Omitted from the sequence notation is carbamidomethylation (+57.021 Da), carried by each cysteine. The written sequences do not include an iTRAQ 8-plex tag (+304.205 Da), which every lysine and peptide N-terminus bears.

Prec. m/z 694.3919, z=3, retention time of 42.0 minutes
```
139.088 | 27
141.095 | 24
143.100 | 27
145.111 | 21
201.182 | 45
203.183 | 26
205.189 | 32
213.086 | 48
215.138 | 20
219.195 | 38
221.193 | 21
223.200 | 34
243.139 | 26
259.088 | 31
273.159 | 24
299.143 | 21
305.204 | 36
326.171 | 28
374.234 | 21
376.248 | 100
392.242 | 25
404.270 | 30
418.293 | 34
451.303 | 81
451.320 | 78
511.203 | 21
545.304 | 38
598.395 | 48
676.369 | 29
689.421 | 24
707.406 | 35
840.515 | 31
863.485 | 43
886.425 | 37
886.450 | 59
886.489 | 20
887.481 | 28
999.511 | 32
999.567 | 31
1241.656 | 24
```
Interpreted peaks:
mz,ion
451.320,y1 +K
598.395,y2 +F
840.515,y4 +IE
376.248,b1 +A
886.450,b6
1241.656,b9 +ILE
326.171,internal-PDI
Ranked matches:
* APNSPDILEIEFK (0.90)
Modifications: only the fixed ones
Molecular formula: C81[13C]14H153N21[15N]2O28
Monoisotopic mass: 2080.1666 Da
Intensity explained: 26%
Cleavages seen: 5 of 12
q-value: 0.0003
Protein: argininosuccinate synthase (ASS1, A0ABI7Y4R5)
Observed mass: 2080.154 Da
Stretches of unproven order: P2-D6, I7-E9, I10-E11

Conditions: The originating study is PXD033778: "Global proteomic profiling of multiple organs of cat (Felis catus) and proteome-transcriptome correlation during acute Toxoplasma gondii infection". The sample was obtained from Felis catus. Sample conditions: time: 7 days post-infection. Protease: trypsin. Note that the instrument was TripleTOF 5600.